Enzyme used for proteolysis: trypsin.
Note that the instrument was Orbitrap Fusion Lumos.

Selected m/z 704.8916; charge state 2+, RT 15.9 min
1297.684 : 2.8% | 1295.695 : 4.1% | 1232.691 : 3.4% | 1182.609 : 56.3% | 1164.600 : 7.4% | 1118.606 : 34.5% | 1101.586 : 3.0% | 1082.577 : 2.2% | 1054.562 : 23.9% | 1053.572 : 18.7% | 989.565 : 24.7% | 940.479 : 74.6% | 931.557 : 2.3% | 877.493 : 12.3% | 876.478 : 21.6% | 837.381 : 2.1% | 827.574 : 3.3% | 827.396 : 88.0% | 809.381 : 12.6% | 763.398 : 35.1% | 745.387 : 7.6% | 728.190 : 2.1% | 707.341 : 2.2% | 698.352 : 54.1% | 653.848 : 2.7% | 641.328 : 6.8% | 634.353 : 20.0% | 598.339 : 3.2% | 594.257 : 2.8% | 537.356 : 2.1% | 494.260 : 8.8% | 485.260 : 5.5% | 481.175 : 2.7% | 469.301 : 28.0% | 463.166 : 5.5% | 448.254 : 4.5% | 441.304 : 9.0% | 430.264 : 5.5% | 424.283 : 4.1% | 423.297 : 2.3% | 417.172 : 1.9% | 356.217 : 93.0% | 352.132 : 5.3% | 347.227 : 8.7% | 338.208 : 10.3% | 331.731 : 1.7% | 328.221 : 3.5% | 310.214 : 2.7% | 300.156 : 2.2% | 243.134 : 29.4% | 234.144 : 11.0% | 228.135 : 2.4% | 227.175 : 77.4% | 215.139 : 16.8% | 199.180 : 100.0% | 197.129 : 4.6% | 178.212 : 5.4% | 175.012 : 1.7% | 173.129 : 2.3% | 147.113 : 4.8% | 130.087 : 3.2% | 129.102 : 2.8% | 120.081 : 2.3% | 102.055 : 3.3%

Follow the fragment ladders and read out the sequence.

The 2+ precursor at m/z 704.8916 corresponds to a neutral mass of 1407.769 Da.

Start at 19.018 (water plus a proton) and follow the y series from the C-terminus:
y1 147.113: +128.095 = K
y2 234.144: +87.031 = S
y3 347.227: +113.083 = L/I
y4 494.260: +147.033 = M(+15.99)
y5 641.328: +147.068 = F
y6 698.352: +57.024 = G
y7 827.396: +129.044 = E
y8 940.479: +113.083 = L/I
y9 1053.572: +113.093 = L/I
y10 1182.609: +129.037 = E
y11 1295.695: +113.086 = L/I
Gap between the last y ion and the whole peptide (MH+): 113.08 = L/I

Beginning at a proton (1.007), read the b ions from the N-terminus:
b2 227.175: +226.168 = perhaps L/I + L/I
b3 356.217: +129.042 = E
b4 469.301: +113.084 = L/I

We match the spectrum to LLELIEGFM[Oxidation]LSK, calculated mass 1407.768 Da. Telling L from I takes more than these masses.

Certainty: high, 99%
Marked peaks: immonium E at 102.06 | immonium F at 120.08 | y1-H2O at 129.10 | y1-NH3 at 130.09 | y1 at 147.11 | a2 at 199.18 | internal LE-CO at 215.14 | b2 at 227.18 | y2 at 234.14 | internal LE at 243.13 | internal IEG at 300.16 | a3 at 328.22 | b3-H2O at 338.21 | y3 at 347.23 | internal GFM[Oxidation] at 352.13 | b3 at 356.22 | y4-CH4SO at 430.26 | a4 at 441.30 | b4 at 469.30 | internal EGFM[Oxidation] at 481.18 | internal ELIE at 485.26 | y4 at 494.26 | y6-CH4SO at 634.35 | y5 at 641.33 | y6 at 698.35 | y7-CH4SO at 763.40 | y7-H2O at 809.38 | y7 at 827.40 | y8-CH4SO at 876.48 | y8 at 940.48 | y9-CH4SO at 989.57 | y9 at 1053.57 | y10-CH4SO at 1118.61 | y10-H2O at 1164.60 | y10 at 1182.61 | y11 at 1295.70